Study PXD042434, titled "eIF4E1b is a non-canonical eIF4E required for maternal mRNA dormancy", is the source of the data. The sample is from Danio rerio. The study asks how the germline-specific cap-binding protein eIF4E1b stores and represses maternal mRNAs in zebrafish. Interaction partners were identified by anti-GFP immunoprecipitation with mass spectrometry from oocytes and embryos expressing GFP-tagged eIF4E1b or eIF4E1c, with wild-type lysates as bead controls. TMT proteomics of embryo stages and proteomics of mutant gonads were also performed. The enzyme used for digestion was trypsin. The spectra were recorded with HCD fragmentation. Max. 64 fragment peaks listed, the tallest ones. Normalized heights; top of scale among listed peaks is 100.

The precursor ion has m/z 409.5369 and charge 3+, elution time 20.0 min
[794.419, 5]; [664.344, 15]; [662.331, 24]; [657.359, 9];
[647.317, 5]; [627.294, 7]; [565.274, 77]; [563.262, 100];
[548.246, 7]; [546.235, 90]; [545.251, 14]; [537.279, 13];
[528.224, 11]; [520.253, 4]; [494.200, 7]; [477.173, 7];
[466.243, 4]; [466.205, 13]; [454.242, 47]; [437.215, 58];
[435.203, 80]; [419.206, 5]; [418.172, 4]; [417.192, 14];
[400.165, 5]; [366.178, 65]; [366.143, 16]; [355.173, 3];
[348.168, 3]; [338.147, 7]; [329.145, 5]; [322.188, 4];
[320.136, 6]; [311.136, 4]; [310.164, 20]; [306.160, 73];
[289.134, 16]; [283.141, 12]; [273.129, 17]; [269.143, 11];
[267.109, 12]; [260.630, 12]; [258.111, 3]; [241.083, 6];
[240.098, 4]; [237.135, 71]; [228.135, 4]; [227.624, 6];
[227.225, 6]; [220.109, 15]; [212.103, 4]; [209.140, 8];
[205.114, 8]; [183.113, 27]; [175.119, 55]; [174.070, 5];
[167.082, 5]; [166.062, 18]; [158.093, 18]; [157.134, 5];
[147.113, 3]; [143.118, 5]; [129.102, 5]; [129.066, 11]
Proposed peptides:
* VHEAQVQEMR 0.99
Error: +1.2 ppm
Explained intensity: 75%
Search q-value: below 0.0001
From protein: Myosin-11a isoform X1 (myh11a, A0A8M9QFE6)
Species: Danio rerio
Order taken from the database: V1-H2
Peak assignments: 175.119 y1 +R, 306.160 y2 +M, 435.203 y3 +E, 563.262 y4 +Q, 662.331 y5 +V, 237.135 b2 +VH, 366.178 b3 +E, 437.215 b4 +A, 565.274 b5 +Q, 283.141 b5^2, 664.344 b6 +V, 158.093 y1-NH3, 289.134 y2-NH3, 417.192 y3-H2O, 418.172 y3-NH3, 545.251 y4-H2O, 546.235 y4-NH3, 273.129 y4-H2O^2, 348.168 b3-H2O, 419.206 b4-H2O, 548.246 b5-NH3, 647.317 b6-NH3, 209.140 a2, 537.279 a5, 228.135 internal QV, 240.098 internal QE-H2O, 258.111 internal QE, 267.109 internal HE, 311.136 internal EAQ-H2O, 320.136 internal HEA-H2O, 329.145 internal EAQ, 338.147 internal HEA, 466.205 internal HEAQ